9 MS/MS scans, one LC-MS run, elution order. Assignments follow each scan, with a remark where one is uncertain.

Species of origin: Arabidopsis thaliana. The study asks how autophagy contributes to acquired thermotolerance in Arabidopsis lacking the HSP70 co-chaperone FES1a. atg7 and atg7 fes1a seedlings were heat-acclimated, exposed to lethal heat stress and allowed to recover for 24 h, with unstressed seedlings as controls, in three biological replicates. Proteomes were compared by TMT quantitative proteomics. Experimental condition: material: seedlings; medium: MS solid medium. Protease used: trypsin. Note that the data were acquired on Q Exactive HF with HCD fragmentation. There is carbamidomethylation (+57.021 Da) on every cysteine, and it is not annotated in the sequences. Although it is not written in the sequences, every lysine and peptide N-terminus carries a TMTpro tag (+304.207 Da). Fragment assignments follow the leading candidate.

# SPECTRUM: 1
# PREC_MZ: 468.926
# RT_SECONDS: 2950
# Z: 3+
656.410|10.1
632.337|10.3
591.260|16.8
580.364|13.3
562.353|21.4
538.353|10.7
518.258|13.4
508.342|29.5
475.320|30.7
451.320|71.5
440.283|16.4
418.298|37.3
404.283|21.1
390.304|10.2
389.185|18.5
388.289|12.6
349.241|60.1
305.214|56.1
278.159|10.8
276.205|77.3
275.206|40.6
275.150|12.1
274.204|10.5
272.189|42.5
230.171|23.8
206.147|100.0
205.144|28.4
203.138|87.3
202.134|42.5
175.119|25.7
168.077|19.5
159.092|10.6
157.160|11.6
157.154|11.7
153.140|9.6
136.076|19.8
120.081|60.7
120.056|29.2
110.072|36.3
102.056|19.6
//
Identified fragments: y1 +R (175.119), y4 +DEV (518.258), b1 +L (418.298), a1 (390.304), E immonium (102.056), H immonium (110.072), F immonium (120.081), whole tag (305.214)
Best candidate: LPSFHDEVR selected as M+1
Estimated confidence: less likely
Other possibilities: none in contention

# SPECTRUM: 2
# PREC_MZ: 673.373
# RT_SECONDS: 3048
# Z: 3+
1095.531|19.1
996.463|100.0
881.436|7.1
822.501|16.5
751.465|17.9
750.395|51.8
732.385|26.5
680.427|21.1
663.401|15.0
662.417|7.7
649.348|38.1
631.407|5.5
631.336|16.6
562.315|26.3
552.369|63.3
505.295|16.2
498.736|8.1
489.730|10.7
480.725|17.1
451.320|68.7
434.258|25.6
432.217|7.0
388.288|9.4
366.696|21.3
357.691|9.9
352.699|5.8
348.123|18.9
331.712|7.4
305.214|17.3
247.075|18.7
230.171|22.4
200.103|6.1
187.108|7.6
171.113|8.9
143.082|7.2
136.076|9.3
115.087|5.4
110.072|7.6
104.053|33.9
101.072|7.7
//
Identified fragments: y1 +K (451.320), y2 +T (552.369), y3 +Q (680.427), y4 +A (751.465), y5 +A (822.501), b1 +E (434.258), b2 +A (505.295), b3 +G (562.315), b4 +S (649.348), b5 +T (750.395), b6 +M (881.436), b7 +D (996.463), b8 +V (1095.531), y3-H2O (662.417), y3-NH3 (663.401), y3-H2O^2 (331.712), b4-H2O (631.336), b5-H2O (732.385), internal AA-CO (115.087), internal AA (143.082), internal VA (171.113), internal AQ (200.103), internal MD (247.075), internal TMD (348.123), Q immonium (101.072), M immonium (104.053), whole tag (305.214)
Best candidate: EAGSTMDVVAAQTK selected as M+2
Estimated confidence: almost certain
Other possibilities: none in contention
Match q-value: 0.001; Protein's organism: Arabidopsis thaliana

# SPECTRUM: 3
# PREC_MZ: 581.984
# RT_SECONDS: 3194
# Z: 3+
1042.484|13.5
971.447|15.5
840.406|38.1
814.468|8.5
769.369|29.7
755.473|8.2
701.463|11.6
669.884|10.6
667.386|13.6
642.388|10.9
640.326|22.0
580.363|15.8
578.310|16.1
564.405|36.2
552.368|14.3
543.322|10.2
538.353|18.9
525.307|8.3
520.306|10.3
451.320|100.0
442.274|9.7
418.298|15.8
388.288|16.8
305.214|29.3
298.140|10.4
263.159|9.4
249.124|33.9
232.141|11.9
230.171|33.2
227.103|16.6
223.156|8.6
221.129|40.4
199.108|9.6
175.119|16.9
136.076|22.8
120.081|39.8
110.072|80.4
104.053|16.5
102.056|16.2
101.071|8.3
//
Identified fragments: y1 +K (451.320), y2 +L (564.405), y3 +H (701.463), b3 +GYD (640.326), b4 +E (769.369), b5 +A (840.406), b6 +M (971.447), b7 +A (1042.484), y4-NH3 (755.473), E immonium (102.056), M immonium (104.053), H immonium (110.072), Y immonium (136.076), whole tag (305.214)
Best candidate: GYDEAMAHLK selected as M+1
Estimated confidence: almost certain
Other possibilities: none in contention
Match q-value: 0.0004

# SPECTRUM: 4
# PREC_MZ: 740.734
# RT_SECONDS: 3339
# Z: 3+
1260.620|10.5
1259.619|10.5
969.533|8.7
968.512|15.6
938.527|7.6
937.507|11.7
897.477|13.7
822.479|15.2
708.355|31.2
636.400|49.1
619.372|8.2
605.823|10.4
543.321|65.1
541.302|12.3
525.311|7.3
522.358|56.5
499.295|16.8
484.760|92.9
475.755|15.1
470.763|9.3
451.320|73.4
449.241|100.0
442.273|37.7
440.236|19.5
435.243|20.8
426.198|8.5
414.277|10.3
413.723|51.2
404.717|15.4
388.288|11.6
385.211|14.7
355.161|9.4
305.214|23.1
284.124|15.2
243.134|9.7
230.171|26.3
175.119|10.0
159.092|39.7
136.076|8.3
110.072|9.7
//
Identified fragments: y1 +K (451.320), y2 +A (522.358), y3 +N (636.400), y4 +W (822.479), y5 +D (937.507), b1 +H (442.273), b2 +T (543.321), b4^2 +PE (385.211), b5^2 +G (413.723), b6 +A (897.477), b6^2 (449.241), b7 +A (968.512), b7^2 (484.760), b8^2 +L (541.302), b9^2 +E (605.823), y3-NH3 (619.372), b2-H2O (525.311), b5-H2O^2 (404.717), b6-H2O^2 (440.236), b7-H2O^2 (475.755), a1 (414.277), internal LE (243.134), internal PEG (284.124), internal PEGA (355.161), internal PEGAA (426.198), H immonium (110.072), W immonium (159.092), whole tag (305.214)
Best candidate: HTPEGAALEADWNAK selected as M+2
Estimated confidence: almost certain
Other possibilities: none in contention
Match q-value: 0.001

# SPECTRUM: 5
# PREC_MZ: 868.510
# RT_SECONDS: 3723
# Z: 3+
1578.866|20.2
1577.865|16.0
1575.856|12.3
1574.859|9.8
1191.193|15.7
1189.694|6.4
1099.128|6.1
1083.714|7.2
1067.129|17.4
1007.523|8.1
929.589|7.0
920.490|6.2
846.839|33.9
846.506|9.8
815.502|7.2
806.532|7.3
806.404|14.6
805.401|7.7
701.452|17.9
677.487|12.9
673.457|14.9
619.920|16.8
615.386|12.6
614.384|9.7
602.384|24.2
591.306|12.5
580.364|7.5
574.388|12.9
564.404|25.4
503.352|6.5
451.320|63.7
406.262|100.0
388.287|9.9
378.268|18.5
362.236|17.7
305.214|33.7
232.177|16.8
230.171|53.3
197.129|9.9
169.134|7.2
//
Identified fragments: y1 +K (451.320), y2 +L (564.404), y3 +I (677.487), y4 +E (806.532), y5^2 +K (619.920), b1 +T (406.262), b3 +PV (602.384), b4 +V (701.452), a1 (378.268), a3 (574.388), a4 (673.457), precursor-CH4SO^3 (846.506), internal PV-CO (169.134), internal PV (197.129), whole tag (305.214), precursor-CH4SO^3 13C (846.839)
Best candidate: TPVVM[Oxidation]GDEVDKEILK selected as M+2
Estimated confidence: almost certain
Other possibilities: none in contention
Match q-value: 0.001

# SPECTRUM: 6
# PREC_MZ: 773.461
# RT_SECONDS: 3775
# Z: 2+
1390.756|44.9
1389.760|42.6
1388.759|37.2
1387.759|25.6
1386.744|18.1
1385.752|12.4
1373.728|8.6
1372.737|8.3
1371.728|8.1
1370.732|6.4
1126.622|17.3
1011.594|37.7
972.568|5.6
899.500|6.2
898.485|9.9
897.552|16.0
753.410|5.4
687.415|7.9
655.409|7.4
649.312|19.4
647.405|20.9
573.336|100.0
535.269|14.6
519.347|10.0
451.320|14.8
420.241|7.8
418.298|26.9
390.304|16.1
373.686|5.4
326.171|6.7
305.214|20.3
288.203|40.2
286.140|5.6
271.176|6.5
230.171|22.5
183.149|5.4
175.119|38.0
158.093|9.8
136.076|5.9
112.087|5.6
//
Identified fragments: y1 +R (175.119), y2 +I (288.203), y5 +GVE (573.336), b1 +I (418.298), b2 +T (519.347), b3 +Q (647.405), b6 +PLD (972.568), y1-NH3 (158.093), y2-NH3 (271.176), a1 (390.304), internal LDG (286.140), internal PLD (326.171), R-NH3 immonium (112.087), whole tag (305.214)
Best candidate: ITQPLDGVEIR selected as M+1
Estimated confidence: highly likely
Other possibilities: none in contention
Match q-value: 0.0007

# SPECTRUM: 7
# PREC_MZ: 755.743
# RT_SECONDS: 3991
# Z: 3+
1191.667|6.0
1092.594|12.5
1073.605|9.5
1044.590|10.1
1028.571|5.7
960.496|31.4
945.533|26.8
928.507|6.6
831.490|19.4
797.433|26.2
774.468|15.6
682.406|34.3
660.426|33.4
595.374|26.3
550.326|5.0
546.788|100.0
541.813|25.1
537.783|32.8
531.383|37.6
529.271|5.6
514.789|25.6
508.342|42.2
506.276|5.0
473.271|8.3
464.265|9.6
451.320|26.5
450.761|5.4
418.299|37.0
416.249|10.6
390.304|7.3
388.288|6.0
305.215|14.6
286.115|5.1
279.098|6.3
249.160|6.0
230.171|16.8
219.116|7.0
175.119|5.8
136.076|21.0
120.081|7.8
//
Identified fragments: y1 +K (451.320), y2 +G (508.342), y3 +S (595.374), y4 +S (682.406), y5 +D (797.433), y6 +Y (960.496), b1 +I (418.299), b2 +L (531.383), b3 +E (660.426), b4 +N (774.468), b5 +G (831.490), b6 +N (945.533), b6-NH3 (928.507), b7-CH4SO (1028.571), a1 (390.304), internal YD (279.098), internal NGN (286.115), Y immonium (136.076), whole tag (305.215)
Best candidate: ILENGNM[Oxidation]VIYDSSGK selected as M+1
Estimated confidence: almost certain
Other possibilities: none in contention
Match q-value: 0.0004; Protein's organism: Arabidopsis thaliana

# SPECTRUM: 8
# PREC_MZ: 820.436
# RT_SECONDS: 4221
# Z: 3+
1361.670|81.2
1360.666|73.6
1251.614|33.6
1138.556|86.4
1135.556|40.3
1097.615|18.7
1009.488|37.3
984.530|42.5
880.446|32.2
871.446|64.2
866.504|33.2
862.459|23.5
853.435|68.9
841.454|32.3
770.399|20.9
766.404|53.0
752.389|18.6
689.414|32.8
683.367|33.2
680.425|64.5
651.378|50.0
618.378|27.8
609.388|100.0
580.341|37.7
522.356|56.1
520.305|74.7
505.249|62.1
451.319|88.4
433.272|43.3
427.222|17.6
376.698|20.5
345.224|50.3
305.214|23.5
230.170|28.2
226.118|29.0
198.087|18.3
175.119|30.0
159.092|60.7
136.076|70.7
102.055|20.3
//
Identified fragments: y1 +R (175.119), y3 +AV (345.224), y8 (862.459), y11 +GSE (1135.556), y13 +PQ (1360.666), b2 +SQ (520.305), b3 +Y (683.367), b4 +S (770.399), b5 +T (871.446), b6 +L (984.530), b7 +L (1097.615), b4-H2O (752.389), b5-H2O (853.435), E immonium (102.055), Y immonium (136.076), whole tag (305.214), y13 13C (1361.670)
Best candidate: SQYSTLLPQGSESTLTDAVR selected as M+2
Estimated confidence: almost certain
Other possibilities: none in contention
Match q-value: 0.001

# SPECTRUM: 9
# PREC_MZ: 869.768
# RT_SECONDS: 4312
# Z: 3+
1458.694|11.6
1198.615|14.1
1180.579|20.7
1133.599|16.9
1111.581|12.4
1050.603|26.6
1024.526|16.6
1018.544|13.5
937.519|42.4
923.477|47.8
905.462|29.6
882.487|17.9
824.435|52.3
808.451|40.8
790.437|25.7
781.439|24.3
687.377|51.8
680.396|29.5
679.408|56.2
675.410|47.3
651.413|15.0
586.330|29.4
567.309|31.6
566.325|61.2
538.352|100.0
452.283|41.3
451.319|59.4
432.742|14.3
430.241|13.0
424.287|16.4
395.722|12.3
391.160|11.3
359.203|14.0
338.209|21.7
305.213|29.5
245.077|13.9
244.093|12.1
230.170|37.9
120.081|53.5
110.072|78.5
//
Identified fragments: y1 +K (451.319), y2 +S (538.352), y3 +H (675.410), y3^2 (338.209), y4 +D (790.437), y4^2 (395.722), y5 +D (905.462), y6 +L (1018.544), b1 +F (452.283), b2 +N (566.325), b3 +I (679.408), b4 +E (808.451), b5 +D (923.477), b6 +T (1024.526), b8-H2O (1180.579), a1 (424.287), a3 (651.413), internal QD (244.093), internal ED (245.077), internal FQD (391.160), H immonium (110.072), F immonium (120.081), whole tag (305.213)
Best candidate: FNIEDTSSFQDLDDHSK selected as M+1
Estimated confidence: almost certain
Other possibilities: none in contention
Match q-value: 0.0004